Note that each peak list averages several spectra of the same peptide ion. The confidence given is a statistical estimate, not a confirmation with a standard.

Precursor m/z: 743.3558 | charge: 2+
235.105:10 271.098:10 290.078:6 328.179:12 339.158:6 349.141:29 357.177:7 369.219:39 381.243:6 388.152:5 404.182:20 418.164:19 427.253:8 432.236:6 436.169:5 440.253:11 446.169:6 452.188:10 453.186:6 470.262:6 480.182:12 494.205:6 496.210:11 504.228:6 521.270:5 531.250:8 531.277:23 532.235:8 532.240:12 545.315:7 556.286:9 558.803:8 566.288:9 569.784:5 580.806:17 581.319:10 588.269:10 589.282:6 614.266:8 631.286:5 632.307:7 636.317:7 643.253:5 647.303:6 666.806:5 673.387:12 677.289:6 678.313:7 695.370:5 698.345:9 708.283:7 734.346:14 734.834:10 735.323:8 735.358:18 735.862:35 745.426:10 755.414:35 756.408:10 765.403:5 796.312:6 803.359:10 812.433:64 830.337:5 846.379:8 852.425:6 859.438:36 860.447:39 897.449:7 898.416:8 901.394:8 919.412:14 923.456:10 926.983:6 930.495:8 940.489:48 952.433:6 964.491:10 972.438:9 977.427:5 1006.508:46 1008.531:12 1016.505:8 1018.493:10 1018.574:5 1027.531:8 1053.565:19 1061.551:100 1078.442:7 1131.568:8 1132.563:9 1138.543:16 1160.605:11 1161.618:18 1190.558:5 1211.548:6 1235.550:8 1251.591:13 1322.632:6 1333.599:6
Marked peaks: 432.236 = y4; 545.315 = y5 +L; 673.387 = y6 +Q; 859.438 = y8 +DA; 1006.508 = y9 +F; 1251.591 = y11 +NM; 1322.632 = y12 +A; 235.105 = b2 +YA; 349.141 = b3 +N; 480.182 = b4 +M; 328.179 = y6-H2O^2; 796.312 = b7-NH3; 452.188 = a4; 734.346 = precursor-H2O^2; 734.834 = precursor-NH3^2; 453.186 = a4 iso1; 735.323 = precursor-NH3^2 iso1; 860.447 = y8 iso1
Candidates, best first: {"YANMFDAQLDAVK": 0.99}
Modified residues: none | Theoretical neutral mass: 1484.6970 Da | Order not fixed by the main ion series: D6-A7, D10-K13

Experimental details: The origin of the sample is Zea mays. Fragmentation | CID.